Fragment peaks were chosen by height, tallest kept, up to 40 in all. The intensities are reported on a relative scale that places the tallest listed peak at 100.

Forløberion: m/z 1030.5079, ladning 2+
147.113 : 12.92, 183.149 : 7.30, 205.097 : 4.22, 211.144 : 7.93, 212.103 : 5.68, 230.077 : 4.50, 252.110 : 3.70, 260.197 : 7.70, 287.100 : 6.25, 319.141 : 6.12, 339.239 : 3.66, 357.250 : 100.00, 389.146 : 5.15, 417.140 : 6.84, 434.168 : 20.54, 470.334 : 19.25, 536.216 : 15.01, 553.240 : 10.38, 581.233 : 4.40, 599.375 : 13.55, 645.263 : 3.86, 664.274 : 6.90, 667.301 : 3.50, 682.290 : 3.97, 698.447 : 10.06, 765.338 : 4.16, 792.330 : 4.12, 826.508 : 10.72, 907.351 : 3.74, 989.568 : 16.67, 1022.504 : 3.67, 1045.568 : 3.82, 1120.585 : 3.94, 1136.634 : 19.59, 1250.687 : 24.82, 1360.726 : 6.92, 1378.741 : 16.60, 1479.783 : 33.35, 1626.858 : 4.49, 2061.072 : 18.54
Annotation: 147.113 y1, 260.197 y2, 357.250 y3, 470.334 y4, 599.375 y5, 698.447 y6, 826.508 y7, 989.568 y8, 1136.634 y9, 1250.687 y10, 1378.741 y11, 1479.783 y12, 1626.858 y13, 205.097 b2, 319.141 b3, 434.168 b4, 581.233 b5, 682.290 b6, 339.239 y3-H2O, 1360.726 y11-H2O, 417.140 b4-NH3, 664.274 b6-H2O, 792.330 b7-H2O, 907.351 b8-NH3, 553.240 a5, 183.149 internal IP-CO, 211.144 internal IP, 230.077 internal ND, 287.100 internal GND
Suggested sequence: FGNDFTQNFYQVEIPLK
Est. probability: 99%
PTMs: none
Elemental formula: C97H138N22O28
Cleavages seen: 15 of 16
Measured neutral mass: 2059.001 Da

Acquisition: The sample analysed here came from Flavobacterium johnsoniae. Conditions of this sample: strain: CJ1827 (streptomycin-resistant derivative of ATCC 17061); material: cell lysate; medium: Casitone Yeast Extract (CYE); extract: anti-GFP co-immunoprecipitation after DSSO cross-linking. Protein digestion was performed with trypsin. The mass spectrometer used for acquisition was Q Exactive Plus. Fragment m/z values are singly charged equivalents where a charge could be assigned, and as recorded otherwise.